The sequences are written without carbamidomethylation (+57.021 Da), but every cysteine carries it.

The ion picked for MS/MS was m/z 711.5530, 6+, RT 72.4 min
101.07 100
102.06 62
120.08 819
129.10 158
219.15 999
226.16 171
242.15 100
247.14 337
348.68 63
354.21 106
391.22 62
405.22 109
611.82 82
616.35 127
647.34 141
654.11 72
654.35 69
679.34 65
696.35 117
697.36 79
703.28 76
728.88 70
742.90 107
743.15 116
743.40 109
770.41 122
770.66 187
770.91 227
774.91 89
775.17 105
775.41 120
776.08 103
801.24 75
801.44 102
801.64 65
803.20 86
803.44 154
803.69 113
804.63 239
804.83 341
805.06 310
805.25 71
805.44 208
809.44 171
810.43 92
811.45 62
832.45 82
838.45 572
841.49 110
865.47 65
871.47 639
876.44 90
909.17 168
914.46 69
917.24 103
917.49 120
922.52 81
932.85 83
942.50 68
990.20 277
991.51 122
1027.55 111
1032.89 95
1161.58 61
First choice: FVPKQPNMILQGDAIVTSSGKLQLNKVDENGTPKPSSLGR
Estimated probability: 90%
Mods: none
Precursor error: +1.4 ppm
Intensity explained: 54%
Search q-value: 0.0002
Order not shown by the fragments: F1-V2, K4-N7, G12-D13, T17-K26, D28-T32, P33-K34, P35-R40
Peak annotations: 101.07 imm. Q; 102.06 imm. E; 120.08 imm. F; 219.15 a2; 226.16 int(PK); 242.15 int(LQ); 247.14 b2; 354.21 int(PKQ); 616.35 y6; 654.35 y37^6; 679.34 y13^2; 696.35 int(PKQPNM); 728.88 y14^2; 770.41 b14^2; 770.91 b14^2 13C; 811.45 b7; 838.45 y24^3; 841.49 y8; 871.47 y25^3; 909.17 y26^3; 932.85 y27^3; 942.50 b8; 990.20 y29^3; 1032.89 y30^3

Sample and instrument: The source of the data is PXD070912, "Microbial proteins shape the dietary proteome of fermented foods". The protease here was trypsin. Instrument: Orbitrap Exploris 480 (fragmentation by HCD).